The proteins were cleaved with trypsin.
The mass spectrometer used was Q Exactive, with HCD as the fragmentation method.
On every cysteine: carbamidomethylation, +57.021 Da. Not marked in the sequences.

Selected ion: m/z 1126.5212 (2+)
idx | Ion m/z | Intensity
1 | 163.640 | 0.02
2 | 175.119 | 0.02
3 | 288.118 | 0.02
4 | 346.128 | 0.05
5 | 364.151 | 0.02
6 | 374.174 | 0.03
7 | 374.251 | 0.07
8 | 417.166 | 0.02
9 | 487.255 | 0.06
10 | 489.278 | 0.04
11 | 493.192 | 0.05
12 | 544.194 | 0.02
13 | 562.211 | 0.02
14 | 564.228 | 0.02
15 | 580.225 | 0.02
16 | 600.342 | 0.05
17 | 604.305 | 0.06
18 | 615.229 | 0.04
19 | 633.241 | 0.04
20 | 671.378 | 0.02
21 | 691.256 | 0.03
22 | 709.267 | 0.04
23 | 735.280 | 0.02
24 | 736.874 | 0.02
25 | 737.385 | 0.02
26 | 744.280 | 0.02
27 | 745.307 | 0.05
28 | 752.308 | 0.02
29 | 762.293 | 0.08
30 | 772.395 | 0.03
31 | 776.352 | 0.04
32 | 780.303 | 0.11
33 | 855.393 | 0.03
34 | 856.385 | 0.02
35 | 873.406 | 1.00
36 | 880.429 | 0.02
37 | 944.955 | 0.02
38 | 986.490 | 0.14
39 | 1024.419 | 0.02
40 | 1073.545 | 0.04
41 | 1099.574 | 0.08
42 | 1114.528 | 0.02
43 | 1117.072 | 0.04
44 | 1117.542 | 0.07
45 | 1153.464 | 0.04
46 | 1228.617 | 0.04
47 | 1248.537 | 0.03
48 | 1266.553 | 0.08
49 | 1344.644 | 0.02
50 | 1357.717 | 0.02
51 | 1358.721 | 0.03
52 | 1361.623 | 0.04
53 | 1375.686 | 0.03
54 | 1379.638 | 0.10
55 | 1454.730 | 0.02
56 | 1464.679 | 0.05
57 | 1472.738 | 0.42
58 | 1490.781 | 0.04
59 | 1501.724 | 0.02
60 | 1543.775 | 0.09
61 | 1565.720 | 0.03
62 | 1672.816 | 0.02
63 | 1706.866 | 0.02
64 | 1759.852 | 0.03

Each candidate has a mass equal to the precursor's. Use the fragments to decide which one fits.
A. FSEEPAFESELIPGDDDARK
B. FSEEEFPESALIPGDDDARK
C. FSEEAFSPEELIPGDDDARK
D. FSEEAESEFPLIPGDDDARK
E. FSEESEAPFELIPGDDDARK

Option E, FSEESEAPFELIPGDDDARK.

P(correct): 0.99
Assignments: SEA internal at 288.118, b3 at 364.151, PFE internal at 374.174, y3 at 374.251, PFEL internal at 487.255, y4 at 489.278, b4 at 493.192, b5-H2O at 562.211, b5 at 580.225, PFELI internal at 600.342, y5 at 604.305, b6-H2O at 691.256, b6 at 709.267, y13²⁺ at 736.874, a7 at 752.308, b7-H2O at 762.293, y14²⁺ at 772.395, y7 at 776.352, b7 at 780.303, y8-H2O at 855.393, y8-NH3 at 856.385, y8 at 873.406, y16²⁺ at 880.429, y17²⁺ at 944.955, y9 at 986.490, b9 at 1024.419, y10 at 1099.574, b10 at 1153.464, y11 at 1228.617, b11-H2O at 1248.537, b11 at 1266.553, b12-H2O at 1361.623, y12 at 1375.686, b12 at 1379.638, y13-H2O at 1454.730, y13 at 1472.738, y14 at 1543.775, y15 at 1672.816, y16 at 1759.852